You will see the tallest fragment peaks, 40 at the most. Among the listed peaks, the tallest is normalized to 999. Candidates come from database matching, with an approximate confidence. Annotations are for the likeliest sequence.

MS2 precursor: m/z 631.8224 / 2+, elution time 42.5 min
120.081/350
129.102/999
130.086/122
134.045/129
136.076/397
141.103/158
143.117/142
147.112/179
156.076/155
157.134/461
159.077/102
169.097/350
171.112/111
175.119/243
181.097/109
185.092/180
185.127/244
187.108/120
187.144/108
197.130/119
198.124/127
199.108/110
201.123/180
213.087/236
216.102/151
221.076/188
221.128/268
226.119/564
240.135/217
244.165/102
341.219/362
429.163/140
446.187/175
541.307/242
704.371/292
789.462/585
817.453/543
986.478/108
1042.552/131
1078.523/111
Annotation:
- y1, 134.045
- y2, 221.076
- y4, 446.187
- y9, 1078.523
- b2, 185.127
- b5, 541.307
- b6, 704.371
- b7, 817.453
- y4-NH3, 429.163
- a2, 157.134
- a7, 789.462
- Y immonium, 136.076
Peptide matches: {"ALAERYLPQSD": "very strong, 99%"}
PTMs: none
Calculated mass: 1261.6303 Da
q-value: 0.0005
Precursor neutral mass: 1261.630 Da
Termini: one end was not made by the enzyme
Order taken from the database: A1-L2, A3-R5, P8-Q9

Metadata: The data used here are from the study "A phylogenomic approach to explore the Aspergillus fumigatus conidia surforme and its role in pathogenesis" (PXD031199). Enzyme: trypsin. Recorded on Q Exactive HF.